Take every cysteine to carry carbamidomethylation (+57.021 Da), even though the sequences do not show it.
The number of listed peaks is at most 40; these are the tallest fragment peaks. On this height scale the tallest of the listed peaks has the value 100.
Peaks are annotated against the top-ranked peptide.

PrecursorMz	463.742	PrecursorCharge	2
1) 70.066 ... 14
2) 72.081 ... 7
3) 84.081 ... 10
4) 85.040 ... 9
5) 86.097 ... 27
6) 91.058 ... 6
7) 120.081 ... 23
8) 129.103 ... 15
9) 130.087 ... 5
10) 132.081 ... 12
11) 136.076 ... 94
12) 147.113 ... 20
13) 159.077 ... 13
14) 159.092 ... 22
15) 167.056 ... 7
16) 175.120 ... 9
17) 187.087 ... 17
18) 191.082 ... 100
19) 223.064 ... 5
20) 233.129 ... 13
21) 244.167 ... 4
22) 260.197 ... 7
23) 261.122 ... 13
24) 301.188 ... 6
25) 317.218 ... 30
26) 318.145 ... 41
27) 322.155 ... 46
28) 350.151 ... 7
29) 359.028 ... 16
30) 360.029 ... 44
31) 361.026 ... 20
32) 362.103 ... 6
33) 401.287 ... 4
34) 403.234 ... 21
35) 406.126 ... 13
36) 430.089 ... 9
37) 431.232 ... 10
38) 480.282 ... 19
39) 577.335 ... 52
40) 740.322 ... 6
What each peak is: {"immonium P": 70.066, "immonium K-NH3": 84.081, "immonium L/I": 86.097, "y1-H2O": 129.103, "y1-NH3": 130.087, "immonium Y": 136.076, "y1": 147.113, "immonium W": 159.092, "internal-PY-CO": 233.129, "y2": 260.197, "internal-PY": 261.122, "y3": 317.218, "internal-PYG": 318.145, "a2": 322.155, "b2": 350.151, "internal-PYGL": 431.232, "y4": 480.282, "y5": 577.335}
Peptide call: YWPYGLK [confident]
Modifications: none
Formula: C48H63N9O10

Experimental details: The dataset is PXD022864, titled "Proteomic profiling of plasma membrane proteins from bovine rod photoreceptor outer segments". The study's record names Bos taurus and Mus musculus. Recorded for this sample: material: retina serial section; section number: 6. The proteins underwent trypsin digestion. Which instrument and fragmentation? Q Exactive HF and HCD.